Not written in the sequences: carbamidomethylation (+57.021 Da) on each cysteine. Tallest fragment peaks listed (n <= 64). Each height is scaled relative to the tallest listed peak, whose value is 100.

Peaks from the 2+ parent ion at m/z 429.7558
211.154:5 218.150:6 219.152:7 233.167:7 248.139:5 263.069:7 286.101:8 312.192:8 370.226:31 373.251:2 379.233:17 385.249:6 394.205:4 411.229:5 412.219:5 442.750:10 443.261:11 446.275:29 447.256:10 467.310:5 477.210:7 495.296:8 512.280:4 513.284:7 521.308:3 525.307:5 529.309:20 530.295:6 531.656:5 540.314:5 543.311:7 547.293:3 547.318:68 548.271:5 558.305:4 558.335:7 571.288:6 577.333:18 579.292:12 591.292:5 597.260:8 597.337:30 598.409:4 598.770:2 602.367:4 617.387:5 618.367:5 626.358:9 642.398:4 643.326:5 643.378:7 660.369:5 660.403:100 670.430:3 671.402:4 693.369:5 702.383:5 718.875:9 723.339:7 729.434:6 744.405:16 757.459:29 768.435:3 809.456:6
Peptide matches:
1. TPLTGLTR (high)
PTMs: none
Monoisotopic mass: 857.4971 Da
Mass error: -0.0 ppm
Matched intensity: 47%
Backbone bonds with an ion: 4 of 7
Protein: Methyl-accepting chemotaxis protein (CCNA_02364, A0A0H3CBW6)
Stretches of unproven order: G5-R8
Peak labels:
211.154 5 ?
218.150 6 ?
219.152 7 ?
233.167 7 ?
248.139 5 ?
263.069 7 ?
286.101 8 ?
312.192 8 b3
370.226 31 y7-18^2
373.251 2 ?
379.233 17 y7^2
385.249 6 ?
394.205 4 ?
411.229 5 ?
412.219 5 ?
442.750 10 ?
443.261 11 ?
446.275 29 y4
447.256 10 ?
467.310 5 ?
477.210 7 ?
495.296 8 ?
512.280 4 ?
513.284 7 ?
521.308 3 ?
525.307 5 ?
529.309 20 y5-18
530.295 6 y5-17
531.656 5 ?
540.314 5 ?
543.311 7 ?
547.293 3 ?
547.318 68 y5
548.271 5 ?
558.305 4 ?
558.335 7 ?
571.288 6 ?
577.333 18 ?
579.292 12 ?
591.292 5 ?
597.260 8 ?
597.337 30 ?
598.409 4 ?
598.770 2 ?
602.367 4 ?
617.387 5 ?
618.367 5 ?
626.358 9 ?
642.398 4 y6-18
643.326 5 ?
643.378 7 y6-17
660.369 5 ?
660.403 100 y6
670.430 3 ?
671.402 4 ?
693.369 5 ?
702.383 5 ?
718.875 9 ?
723.339 7 ?
729.434 6 ?
744.405 16 ?
757.459 29 y7
768.435 3 ?
809.456 6 ?

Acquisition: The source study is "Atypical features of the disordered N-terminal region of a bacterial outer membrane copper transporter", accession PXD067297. Source species: Caulobacter vibrioides NA1000. Experimental condition: strain: NA1000; medium: PYE. The proteins were cleaved with trypsin. The peptides were measured on timsTOF Pro.